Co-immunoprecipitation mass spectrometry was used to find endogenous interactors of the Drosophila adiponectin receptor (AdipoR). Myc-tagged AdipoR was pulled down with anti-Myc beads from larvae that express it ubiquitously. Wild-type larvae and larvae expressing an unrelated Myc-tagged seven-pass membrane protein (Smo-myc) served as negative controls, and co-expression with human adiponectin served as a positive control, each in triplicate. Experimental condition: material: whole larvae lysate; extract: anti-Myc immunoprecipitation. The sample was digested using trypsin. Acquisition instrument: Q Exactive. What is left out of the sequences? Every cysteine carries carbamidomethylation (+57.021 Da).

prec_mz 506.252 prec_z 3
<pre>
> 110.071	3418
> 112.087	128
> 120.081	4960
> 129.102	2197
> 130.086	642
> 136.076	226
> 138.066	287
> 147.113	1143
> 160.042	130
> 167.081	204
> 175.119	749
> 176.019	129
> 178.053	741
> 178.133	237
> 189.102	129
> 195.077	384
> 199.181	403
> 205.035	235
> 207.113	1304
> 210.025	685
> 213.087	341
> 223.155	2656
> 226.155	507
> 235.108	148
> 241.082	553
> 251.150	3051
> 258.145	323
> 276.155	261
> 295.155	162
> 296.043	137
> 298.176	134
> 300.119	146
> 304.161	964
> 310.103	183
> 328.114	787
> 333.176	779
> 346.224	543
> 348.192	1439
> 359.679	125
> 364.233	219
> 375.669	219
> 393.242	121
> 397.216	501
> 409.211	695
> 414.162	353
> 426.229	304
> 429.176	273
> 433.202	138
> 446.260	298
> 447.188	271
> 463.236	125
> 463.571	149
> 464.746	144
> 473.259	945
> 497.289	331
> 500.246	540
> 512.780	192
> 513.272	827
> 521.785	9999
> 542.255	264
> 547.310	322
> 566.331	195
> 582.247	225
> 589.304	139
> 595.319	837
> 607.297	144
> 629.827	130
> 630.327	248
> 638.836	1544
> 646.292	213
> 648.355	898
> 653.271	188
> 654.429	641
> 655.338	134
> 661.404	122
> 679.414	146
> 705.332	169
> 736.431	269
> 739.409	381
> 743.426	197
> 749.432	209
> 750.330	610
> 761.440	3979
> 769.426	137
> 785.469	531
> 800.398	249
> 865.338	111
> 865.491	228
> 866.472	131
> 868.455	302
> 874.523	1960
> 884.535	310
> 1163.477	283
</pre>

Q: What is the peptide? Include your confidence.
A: [-17.0265]-QESFPKVEREER
Assignment confidence: 0.99

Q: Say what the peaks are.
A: y1 at 175.119, y2 at 304.161, y3 at 433.202, y4 at 589.304, y4^2+ at 295.155, y5^2+ at 359.679, y6^2+ at 409.211, y7^2+ at 473.259, y8^2+ at 521.785, y9^2+ at 595.319, y9^3+ at 397.216, y10^2+ at 638.836, y10^3+ at 426.229, b2 at 241.082, b3 at 328.114, b10^2+ at 607.297, y7-NH3^2+ at 464.746, y8-H2O^2+ at 512.780, y8-NH3^2+ at 513.272, y10-H2O^2+ at 629.827, y10-NH3^2+ at 630.327, b3-H2O at 310.103, a2 at 213.087, a3 at 300.119, parent-H2O^3+ at 500.246, int(PKVERE) at 739.409, Imm-R-NH3 at 112.087, Imm-F at 120.081